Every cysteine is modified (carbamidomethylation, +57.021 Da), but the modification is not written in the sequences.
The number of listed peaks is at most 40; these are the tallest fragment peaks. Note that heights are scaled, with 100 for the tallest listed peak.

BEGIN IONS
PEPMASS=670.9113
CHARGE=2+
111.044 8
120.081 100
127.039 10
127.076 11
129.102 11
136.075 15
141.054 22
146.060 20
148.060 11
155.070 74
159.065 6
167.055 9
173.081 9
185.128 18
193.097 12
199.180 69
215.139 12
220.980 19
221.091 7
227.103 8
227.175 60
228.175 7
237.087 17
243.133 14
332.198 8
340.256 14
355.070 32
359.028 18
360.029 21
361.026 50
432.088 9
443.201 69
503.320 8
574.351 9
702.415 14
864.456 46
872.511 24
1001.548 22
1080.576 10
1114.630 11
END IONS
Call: ILLEGLQAALATK (confidence 65%); alternatively IILEGLQAALATK (confidence 35%)
Mass alone cannot separate the I and L versions.
Observed mass: 1339.808 Da
Fragment matches (first sequence):
503.320 y5
574.351 y6
702.415 y7
872.511 y9
1001.548 y10
1114.630 y11
227.175 b2
340.256 b3
129.102 y1-H2O
199.180 a2

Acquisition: The digest was prepared with trypsin. The experiment used Orbitrap Fusion as its mass spectrometer. Processing: isotope clusters collapsed and converted to charge 1; other peaks left as measured.